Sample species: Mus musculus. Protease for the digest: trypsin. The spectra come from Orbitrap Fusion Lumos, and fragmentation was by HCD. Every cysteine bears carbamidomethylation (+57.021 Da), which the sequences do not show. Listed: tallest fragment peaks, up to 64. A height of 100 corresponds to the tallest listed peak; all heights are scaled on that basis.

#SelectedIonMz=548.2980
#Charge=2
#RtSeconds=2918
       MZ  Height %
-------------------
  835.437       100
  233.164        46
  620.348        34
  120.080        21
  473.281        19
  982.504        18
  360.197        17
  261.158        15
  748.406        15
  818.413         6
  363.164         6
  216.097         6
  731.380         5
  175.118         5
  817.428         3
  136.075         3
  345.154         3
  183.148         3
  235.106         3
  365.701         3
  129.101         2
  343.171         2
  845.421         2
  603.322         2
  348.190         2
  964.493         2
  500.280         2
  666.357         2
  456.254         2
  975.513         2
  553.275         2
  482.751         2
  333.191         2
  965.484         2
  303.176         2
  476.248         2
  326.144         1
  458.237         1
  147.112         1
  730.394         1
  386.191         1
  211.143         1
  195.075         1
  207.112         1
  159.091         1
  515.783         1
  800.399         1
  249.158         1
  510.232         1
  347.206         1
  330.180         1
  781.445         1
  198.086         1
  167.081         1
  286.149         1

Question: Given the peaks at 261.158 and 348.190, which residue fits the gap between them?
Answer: The residue matching the gap of 87.032 is serine (S), residue mass 87.032.

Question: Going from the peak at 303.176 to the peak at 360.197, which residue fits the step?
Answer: The match is glycine (G): gap 57.021, residue mass 57.021.

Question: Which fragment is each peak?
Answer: 175.118 -> y1 +R | 303.176 -> y2 +Q | 360.197 -> y3 +G | 473.281 -> y4 +L | 620.348 -> y5 +F | 748.406 -> y6 +Q | 835.437 -> y7 +S | 982.504 -> y8 +F | 261.158 -> b2 +LF | 348.190 -> b3 +S | 476.248 -> b4 +Q | 286.149 -> y2-NH3 | 343.171 -> y3-NH3 | 456.254 -> y4-NH3 | 603.322 -> y5-NH3 | 731.380 -> y6-NH3 | 817.428 -> y7-H2O | 818.413 -> y7-NH3 | 964.493 -> y8-H2O | 965.484 -> y8-NH3 | 482.751 -> y8-H2O^2+ | 330.180 -> b3-H2O | 458.237 -> b4-H2O | 233.164 -> a2 | 198.086 -> internal SQ-H2O | 207.112 -> internal FS-CO | 216.097 -> internal SQ | 235.106 -> internal FS | 345.154 -> internal FSQ-H2O | 363.164 -> internal FSQ | 510.232 -> internal FSQF | 120.080 -> immonium F

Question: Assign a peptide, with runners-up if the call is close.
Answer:
1. LFSQFLGQR: very strong

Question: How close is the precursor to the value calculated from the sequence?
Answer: -5.3 ppm, based on a calculated m/z of 548.3009.

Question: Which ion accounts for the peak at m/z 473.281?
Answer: m/z 473.281 represents y4, namely the last 4 residues (LGQR), charge 1+.

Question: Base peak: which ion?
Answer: The ion y7 accounts for m/z 835.437: the last 7 residues (SQFLGQR), charge 1+.